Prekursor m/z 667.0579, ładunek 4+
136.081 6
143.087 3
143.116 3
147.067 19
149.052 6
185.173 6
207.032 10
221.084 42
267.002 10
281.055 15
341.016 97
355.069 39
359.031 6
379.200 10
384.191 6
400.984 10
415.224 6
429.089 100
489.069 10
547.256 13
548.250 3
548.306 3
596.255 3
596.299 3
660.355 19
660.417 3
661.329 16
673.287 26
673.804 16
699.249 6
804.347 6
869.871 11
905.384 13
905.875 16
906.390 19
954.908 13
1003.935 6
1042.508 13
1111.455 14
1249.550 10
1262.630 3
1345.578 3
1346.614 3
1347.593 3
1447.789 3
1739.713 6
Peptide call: FRQDLPVADYDPHFC[+57.0215]LNQNC[+57.0215]R
Conf.: 90%
Also possible: n/a
Modifications: carbamidomethylation on C15 and carbamidomethylation on C20; Elemental formula: C115H169N35O35S2; Calculated mass: 2664.1962 Da; Intensity explained: 16%; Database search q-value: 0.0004; Observed mass: 2664.202 Da; Order taken from the database: F1-D4, D9-D11, P12-R21
Explained peaks:
379.200 → b(6)++
547.256 → b(4)
660.355 → b(5)
673.287 → y(10)++
869.871 → y(13)++
905.384 → y(14)++
954.908 → y(15)++
1345.578 → y(10)

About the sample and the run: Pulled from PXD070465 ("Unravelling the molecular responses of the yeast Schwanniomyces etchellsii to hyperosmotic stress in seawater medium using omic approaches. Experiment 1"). Recorded for this sample: organism: Schwanniomyces etchellsii; strain: CECT 11406; material: yeast cells. Enzyme: trypsin. The instrument was TripleTOF 6600+.